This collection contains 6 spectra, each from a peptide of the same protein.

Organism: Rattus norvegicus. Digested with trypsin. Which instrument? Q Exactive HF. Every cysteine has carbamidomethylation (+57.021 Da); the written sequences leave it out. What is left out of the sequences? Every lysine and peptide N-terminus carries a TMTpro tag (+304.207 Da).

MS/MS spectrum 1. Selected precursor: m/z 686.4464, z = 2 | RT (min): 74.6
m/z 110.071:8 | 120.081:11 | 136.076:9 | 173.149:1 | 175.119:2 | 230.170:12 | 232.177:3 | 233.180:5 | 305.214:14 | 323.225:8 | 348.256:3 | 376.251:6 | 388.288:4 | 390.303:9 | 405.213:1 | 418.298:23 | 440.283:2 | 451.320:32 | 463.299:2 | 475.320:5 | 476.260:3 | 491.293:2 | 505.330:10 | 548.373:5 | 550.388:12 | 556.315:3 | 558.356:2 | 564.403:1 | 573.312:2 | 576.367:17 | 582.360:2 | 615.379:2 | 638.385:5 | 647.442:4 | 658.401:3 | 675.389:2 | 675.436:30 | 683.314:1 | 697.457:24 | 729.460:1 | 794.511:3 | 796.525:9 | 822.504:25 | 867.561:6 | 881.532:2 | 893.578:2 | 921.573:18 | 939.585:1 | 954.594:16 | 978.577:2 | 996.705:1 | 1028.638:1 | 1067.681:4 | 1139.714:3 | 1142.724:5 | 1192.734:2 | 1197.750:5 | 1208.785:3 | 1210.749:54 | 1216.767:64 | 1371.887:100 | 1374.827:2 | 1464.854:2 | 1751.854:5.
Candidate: LSAVFVK
Estimated confidence: very strong, 99%
Fragment matches: 1371.887 = precursor, 451.320 = y1, 675.436 = b4, 822.504 = b5, 697.457 = y3, 418.298 = b1, 921.573 = b6, 576.367 = b3, 954.594 = y6, 305.214 = cleaved tag, 550.388 = y2, 120.081 = Imm-F, 505.330 = b2, 796.525 = y4, 390.303 = a1, 867.561 = y5, 548.373 = a3, 647.442 = a4, 794.511 = a5, 558.356 = b3-H2O, 893.578 = a6, 405.213 = internal-SAVF

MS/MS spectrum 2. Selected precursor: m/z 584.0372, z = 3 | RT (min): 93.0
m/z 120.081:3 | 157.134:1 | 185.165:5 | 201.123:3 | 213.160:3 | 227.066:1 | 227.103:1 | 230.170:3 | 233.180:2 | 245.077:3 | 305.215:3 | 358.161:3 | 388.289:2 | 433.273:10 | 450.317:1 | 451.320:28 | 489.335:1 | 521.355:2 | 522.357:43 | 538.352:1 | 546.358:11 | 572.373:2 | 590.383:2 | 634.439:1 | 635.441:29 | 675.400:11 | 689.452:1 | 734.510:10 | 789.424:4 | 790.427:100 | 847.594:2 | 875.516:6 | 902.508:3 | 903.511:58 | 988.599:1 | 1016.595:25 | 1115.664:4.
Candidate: QLEDILVLAK
Estimated confidence: very strong, 99%
Fragment matches: 790.427 = b4, 903.511 = b5, 522.357 = y2, 635.441 = y3, 451.320 = y1, 1016.595 = b6, 675.400 = b3, 546.358 = b2, 734.510 = y4, 433.273 = b1, 875.516 = a5, 185.165 = internal-LV-CO, 1115.664 = b7, 245.077 = internal-ED, 213.160 = internal-LV, 305.215 = cleaved tag, 358.161 = internal-LED, 847.594 = y5, 227.066 = internal-ED-H2O, 988.599 = a6, 538.352 = y7^2

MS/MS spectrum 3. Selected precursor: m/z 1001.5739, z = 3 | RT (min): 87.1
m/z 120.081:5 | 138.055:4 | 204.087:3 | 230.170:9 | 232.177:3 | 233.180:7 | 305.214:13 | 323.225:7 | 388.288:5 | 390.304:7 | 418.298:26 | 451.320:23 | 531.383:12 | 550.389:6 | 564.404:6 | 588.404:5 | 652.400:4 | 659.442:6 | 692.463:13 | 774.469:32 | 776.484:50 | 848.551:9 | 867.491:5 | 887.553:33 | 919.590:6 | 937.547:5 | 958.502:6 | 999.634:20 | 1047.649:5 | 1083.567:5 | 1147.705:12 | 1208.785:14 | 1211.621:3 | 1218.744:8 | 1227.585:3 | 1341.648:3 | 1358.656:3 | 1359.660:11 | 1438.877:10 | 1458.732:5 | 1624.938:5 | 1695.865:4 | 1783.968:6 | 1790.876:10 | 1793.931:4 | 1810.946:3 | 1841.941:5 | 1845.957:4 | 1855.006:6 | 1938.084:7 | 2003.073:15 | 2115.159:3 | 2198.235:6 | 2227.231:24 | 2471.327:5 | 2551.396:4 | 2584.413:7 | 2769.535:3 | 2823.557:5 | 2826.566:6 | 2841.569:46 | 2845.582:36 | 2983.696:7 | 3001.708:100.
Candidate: ILGADLIFACGETEKPEVK
Estimated confidence: very strong, 99%
Fragment matches: 776.484 = y4, 887.553 = b6, 774.469 = b5, 418.298 = b1, 2227.231 = b15, 451.320 = y1, 2003.073 = y12, 1208.785 = y5, 305.214 = cleaved tag, 1147.705 = b8, 531.383 = b2, 1438.877 = y7, 1218.744 = b9, 390.304 = a1, 550.389 = y2, 659.442 = b4, 120.081 = Imm-F, 1624.938 = y9, 588.404 = b3

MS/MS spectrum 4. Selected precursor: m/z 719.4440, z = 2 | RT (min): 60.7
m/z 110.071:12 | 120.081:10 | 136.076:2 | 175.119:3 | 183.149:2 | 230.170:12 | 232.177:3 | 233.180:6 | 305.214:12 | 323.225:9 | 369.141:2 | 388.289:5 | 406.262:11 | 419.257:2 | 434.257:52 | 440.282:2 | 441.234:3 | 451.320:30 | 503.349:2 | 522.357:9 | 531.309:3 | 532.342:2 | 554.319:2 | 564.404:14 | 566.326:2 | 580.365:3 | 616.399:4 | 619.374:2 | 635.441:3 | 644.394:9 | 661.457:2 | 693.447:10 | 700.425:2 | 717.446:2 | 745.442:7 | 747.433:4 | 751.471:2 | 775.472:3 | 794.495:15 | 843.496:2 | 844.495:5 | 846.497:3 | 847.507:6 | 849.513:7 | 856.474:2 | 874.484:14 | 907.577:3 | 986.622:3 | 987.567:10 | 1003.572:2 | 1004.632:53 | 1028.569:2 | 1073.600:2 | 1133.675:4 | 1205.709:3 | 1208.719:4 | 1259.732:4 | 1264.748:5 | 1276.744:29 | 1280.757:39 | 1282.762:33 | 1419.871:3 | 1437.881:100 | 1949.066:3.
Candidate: EPLTELK
Estimated confidence: very strong, 99%
Fragment matches: 1437.881 = precursor, 1004.632 = y6, 434.257 = b1, 451.320 = y1, 794.495 = y4, 564.404 = y2, 874.484 = b5, 305.214 = cleaved tag, 406.262 = a1, 693.447 = y3, 987.567 = b6, 644.394 = b3, 745.442 = b4, 616.399 = a3, 441.234 = internal-PLTE, 907.577 = y5, 986.622 = y6-H2O, 531.309 = b2, 554.319 = internal-PLTEL, 856.474 = b5-H2O, 717.446 = a4

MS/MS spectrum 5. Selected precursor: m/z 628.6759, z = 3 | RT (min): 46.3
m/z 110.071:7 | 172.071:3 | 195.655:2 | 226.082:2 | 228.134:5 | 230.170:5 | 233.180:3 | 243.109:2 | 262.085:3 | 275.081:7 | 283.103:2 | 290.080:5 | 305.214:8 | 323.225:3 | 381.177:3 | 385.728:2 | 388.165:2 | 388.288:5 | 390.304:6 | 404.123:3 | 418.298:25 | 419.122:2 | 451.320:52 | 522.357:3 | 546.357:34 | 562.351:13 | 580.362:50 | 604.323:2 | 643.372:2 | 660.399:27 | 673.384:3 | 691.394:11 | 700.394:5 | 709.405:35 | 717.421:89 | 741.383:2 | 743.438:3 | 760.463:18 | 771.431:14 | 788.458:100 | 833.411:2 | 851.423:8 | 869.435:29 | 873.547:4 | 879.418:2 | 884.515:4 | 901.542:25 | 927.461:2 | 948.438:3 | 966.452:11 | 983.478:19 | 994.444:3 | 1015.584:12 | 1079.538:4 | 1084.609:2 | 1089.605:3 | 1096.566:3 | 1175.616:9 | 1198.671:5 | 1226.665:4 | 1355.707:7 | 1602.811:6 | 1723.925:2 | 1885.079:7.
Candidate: IQNGALNCEEK
Estimated confidence: very strong, 99%
Fragment matches: 788.458 = b5, 717.421 = b4, 451.320 = y1, 580.362 = y2, 709.405 = y3, 546.357 = b2, 869.435 = y4, 660.399 = b3, 418.298 = b1, 901.542 = b6, 983.478 = y5, 760.463 = a5, 771.431 = b5-NH3, 562.351 = y2-H2O, 1015.584 = b7, 691.394 = y3-H2O, 966.452 = y5-NH3, 1175.616 = b8, 305.214 = cleaved tag, 851.423 = y4-H2O, 275.081 = internal-NC, 390.304 = a1, 228.134 = internal-LN, 700.394 = b4-NH3, 290.080 = internal-CE, 873.547 = a6, 884.515 = b6-NH3, 1079.538 = y6-NH3, 262.085 = internal-CE-CO, 172.071 = internal-NG, 404.123 = internal-NCE, 1096.566 = y6, 243.109 = internal-QN, 419.122 = internal-CEE, 388.165 = internal-LNC, 643.372 = b3-NH3

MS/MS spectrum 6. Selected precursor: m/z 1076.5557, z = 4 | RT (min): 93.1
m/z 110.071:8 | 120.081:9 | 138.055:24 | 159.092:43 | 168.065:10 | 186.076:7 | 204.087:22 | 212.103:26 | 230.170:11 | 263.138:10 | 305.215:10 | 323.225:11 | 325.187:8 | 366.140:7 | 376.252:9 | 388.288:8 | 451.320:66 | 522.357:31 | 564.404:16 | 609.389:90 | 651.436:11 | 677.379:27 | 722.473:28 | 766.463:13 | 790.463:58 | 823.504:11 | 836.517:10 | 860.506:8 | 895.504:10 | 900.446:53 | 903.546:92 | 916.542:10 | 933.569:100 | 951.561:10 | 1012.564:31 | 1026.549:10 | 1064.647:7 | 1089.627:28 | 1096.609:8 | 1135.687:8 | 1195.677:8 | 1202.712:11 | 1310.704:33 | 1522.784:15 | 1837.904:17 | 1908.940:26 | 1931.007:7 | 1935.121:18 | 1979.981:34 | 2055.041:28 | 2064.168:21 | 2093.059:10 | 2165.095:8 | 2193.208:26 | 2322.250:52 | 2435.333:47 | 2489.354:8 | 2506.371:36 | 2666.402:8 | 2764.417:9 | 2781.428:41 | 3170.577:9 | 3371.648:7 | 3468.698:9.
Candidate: ATAELIWLNGKEEEELACDWSDSNPNISAK
Estimated confidence: very strong, 99%
Fragment matches: 933.569 = y6, 903.546 = b6, 609.389 = y3, 451.320 = y1, 790.463 = b5, 2322.250 = b15, 2435.333 = b16, 159.092 = Imm-W, 2781.428 = b19, 2506.371 = b17, 522.357 = y2, 722.473 = y4, 1089.627 = b7, 677.379 = b4, 212.103 = internal-NP, 2193.208 = b14, 2064.168 = b13, 1935.121 = b12, 1522.784 = y11, 1202.712 = b8, 916.542 = y6-NH3, 836.517 = y5, 305.215 = cleaved tag, 2764.417 = b19-NH3, 376.252 = b1, 325.187 = internal-PNI, 2666.402 = b18, 2489.354 = b17-NH3

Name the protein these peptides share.
Microtubule-actin cross-linking factor 1 (Macf1, D3ZHV2).